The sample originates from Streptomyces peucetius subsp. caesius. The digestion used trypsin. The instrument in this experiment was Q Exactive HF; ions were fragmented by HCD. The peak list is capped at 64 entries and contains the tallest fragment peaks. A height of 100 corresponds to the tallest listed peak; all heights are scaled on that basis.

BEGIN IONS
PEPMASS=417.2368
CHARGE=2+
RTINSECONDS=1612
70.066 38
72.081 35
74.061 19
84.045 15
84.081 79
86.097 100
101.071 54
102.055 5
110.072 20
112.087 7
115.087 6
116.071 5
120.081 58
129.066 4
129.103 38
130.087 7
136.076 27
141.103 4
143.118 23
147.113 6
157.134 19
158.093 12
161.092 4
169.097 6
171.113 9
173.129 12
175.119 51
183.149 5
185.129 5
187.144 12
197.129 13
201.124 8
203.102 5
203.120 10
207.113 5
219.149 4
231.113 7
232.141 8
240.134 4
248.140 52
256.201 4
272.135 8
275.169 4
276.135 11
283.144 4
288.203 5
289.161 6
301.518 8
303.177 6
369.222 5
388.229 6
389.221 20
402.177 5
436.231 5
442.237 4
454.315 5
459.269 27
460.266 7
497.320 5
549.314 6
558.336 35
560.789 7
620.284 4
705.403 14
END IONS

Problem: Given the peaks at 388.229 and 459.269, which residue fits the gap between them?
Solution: For a gap of 71.040, the match is alanine (A), with residue mass 71.037.

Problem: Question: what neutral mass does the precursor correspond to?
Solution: 832.459 Da = 2 × (m/z − 1.00728).

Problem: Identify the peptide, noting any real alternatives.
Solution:
* (cam)-AFVAVNR (prob. 90%)

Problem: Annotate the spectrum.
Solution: 175.119: y1; 289.161: y2; 388.229: y3; 459.269: y4; 558.336: y5; 705.403: y6; 129.066: b1; 276.135: b2; 158.093: y1-NH3; 272.135: y2-NH3; 442.237: y4-NH3; 101.071: a1; 248.140: a2; 72.081: immonium V; 112.087: immonium R-NH3; 120.081: immonium F

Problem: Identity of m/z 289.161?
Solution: The ion at m/z 289.161 is y2, corresponding to the last 2 residues (NR), charge 1+.

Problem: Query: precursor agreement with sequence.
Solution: Taking 417.2350 as the calculated m/z, the error equals +4.2 ppm.

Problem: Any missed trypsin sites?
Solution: There are none.

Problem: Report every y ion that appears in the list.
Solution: y1, y2, y3, y4, y5 and y6.